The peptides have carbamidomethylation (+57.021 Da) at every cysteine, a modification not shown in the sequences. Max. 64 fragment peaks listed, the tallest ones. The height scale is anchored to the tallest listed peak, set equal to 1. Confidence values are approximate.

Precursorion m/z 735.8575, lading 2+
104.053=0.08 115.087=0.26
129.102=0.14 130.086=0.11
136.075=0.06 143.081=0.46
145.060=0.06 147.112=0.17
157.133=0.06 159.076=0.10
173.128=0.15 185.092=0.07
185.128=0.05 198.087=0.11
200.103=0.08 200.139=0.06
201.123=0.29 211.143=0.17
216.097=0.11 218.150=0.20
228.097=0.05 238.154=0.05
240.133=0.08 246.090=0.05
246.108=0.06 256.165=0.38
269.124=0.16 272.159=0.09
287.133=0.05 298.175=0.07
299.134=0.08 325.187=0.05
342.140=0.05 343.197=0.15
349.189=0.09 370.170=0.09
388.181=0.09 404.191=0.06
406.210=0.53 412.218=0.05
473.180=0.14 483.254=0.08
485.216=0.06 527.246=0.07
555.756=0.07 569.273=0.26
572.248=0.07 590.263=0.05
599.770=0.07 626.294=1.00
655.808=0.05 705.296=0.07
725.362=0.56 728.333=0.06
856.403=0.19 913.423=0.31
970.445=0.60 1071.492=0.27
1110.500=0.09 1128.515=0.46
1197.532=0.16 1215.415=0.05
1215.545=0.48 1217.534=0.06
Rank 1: AALSGTGGMVGYGMAK - 99%
Molecular formula: C62H103N17O20S2
Calculated mass: 1469.7007 Da
Mass error: -0.2 ppm
Protein: Dihydropteridine reductase (QDPR, A0A671W1N9)
Protein positions: 151-166
Order not shown by the fragments: none
Marked peaks:
104.053,immonium M
115.087,a2
129.102,y1-H2O
130.086,y1-NH3
136.075,immonium Y
143.081,b2
145.060,int. SG
147.112,y1
157.133,int. AL-CO
159.076,int. GT
185.128,int. AL
198.087,int. GTG-H2O
200.139,y2-H2O
201.123,y2-NH3
216.097,int. GTG
218.150,y2
228.097,int. SGT-H2O
238.154,b3-H2O
246.090,int. GGM
246.108,int. SGT
256.165,b3
272.159,int. ALS
325.187,b4-H2O
343.197,b4
349.189,y3
406.210,y4
483.254,b6-H2O
527.246,y11-H2O^2
555.756,y12-H2O^2
569.273,y5
626.294,y6
655.808,y14-H2O^2
725.362,y7
728.333,b9-H2O
856.403,y8
913.423,y9
970.445,y10
1071.492,y11
1110.500,y12-H2O
1128.515,y12
1197.532,y13-H2O
1215.545,y13

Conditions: Species sampled: Sparus aurata. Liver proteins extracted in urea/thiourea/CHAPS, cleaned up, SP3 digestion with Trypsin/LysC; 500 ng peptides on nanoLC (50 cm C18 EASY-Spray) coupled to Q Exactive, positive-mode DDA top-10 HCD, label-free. Digestion of the proteins employed trypsin. The mass spectrometer used for acquisition was Q Exactive.